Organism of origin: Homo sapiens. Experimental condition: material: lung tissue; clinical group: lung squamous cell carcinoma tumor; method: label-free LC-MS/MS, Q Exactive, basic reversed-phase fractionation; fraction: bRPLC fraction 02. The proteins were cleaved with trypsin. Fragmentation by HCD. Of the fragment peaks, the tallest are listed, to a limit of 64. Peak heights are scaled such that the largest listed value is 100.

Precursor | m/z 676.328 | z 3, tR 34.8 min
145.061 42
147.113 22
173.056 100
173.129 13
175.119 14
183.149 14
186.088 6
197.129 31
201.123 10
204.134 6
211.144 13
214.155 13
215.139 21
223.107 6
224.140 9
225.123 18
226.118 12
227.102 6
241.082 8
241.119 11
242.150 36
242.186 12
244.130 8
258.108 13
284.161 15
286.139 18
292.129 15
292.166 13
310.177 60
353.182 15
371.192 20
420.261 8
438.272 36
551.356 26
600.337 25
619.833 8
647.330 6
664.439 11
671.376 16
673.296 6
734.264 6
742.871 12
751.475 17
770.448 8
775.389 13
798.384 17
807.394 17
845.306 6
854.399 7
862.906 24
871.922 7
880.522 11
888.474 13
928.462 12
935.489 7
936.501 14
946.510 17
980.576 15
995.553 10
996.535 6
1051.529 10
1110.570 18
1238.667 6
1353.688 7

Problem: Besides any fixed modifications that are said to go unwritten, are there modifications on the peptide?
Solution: Yes, specifically carbamylation on the N-terminus.

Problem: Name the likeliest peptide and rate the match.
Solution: [Carbamyl]-ELQEMDKDDESLIKYK [almost certain]

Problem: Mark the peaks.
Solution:
y1: 147.113
y2: 310.177
y3: 438.272
y4: 551.356
y5: 664.439
y6: 751.475
y7: 880.522
y8: 995.553
y9: 1110.570
y10: 1238.667
y10^2: 619.833
y11: 1353.688
y12^2: 742.871
y13^2: 807.394
b1: 173.056
b2: 286.139
y2-H2O: 292.166
y3-H2O: 420.261
y13-H2O^2: 798.384
y14-NH3^2: 862.906
a1: 145.061
int SL-CO: 173.129
int SL: 201.123
int LQ-CO: 214.155
int LQ: 242.150
int IK: 242.186
int DK: 244.130
int QE: 258.108
int LQE-H2O: 353.182
int LQE: 371.192